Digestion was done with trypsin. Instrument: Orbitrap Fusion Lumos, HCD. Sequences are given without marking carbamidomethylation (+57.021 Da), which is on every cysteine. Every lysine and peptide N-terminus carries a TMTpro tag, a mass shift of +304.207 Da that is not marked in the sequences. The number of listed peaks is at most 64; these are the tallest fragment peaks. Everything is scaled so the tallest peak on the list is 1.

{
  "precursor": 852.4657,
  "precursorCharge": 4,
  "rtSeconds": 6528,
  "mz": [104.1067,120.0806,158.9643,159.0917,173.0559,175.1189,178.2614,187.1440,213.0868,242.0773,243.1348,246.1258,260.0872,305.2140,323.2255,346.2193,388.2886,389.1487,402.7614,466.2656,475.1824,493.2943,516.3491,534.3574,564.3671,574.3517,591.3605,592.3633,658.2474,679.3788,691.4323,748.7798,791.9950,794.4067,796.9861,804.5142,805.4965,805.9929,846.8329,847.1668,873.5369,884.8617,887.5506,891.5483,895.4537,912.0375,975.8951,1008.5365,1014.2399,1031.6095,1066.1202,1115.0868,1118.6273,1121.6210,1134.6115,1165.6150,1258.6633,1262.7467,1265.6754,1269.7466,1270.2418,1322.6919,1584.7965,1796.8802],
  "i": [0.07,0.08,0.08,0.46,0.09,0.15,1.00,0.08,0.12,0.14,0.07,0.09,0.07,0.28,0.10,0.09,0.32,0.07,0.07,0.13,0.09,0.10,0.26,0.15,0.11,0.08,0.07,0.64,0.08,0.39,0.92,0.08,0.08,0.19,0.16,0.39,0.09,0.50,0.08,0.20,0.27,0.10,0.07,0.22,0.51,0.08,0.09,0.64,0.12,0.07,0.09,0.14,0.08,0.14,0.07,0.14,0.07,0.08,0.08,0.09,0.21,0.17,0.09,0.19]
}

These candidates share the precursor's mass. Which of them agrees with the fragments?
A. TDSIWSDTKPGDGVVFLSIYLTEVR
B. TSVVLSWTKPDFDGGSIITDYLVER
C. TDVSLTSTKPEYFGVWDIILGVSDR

B

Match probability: 99%
Explained peaks: 175.1189 y1 +R | 679.3788 y5 | 794.4067 y6 +D | 895.4537 y7 +T | 1008.5365 y8 +I | 1121.6210 y9 +I | 1265.6754 y11 +GS | 1322.6919 y12 +G | 1584.7965 y14 +FD | 1796.8802 y16 +PD | 1115.0868 y17 2+ +K | 1165.6150 y18 2+ +T | 1258.6633 y19 2+ +W | 493.2943 b2 +TS | 592.3633 b3 +V | 691.4323 b4 +V | 804.5142 b5 +L | 891.5483 b6 +S | 805.9929 b9 2+ +WTK | 912.0375 b11 2+ +PD | 574.3517 b3-H2O | 873.5369 b6-H2O | 796.9861 b9-H2O 2+ | 1134.6115 b16-H2O 2+ | 564.3671 a3 | 173.0559 int DG | 213.0868 int PD | 475.1824 int PDFD | 516.3491 int TK-H2O | 534.3574 int TK | 120.0806 immonium F | 159.0917 immonium W | 305.2140 whole tag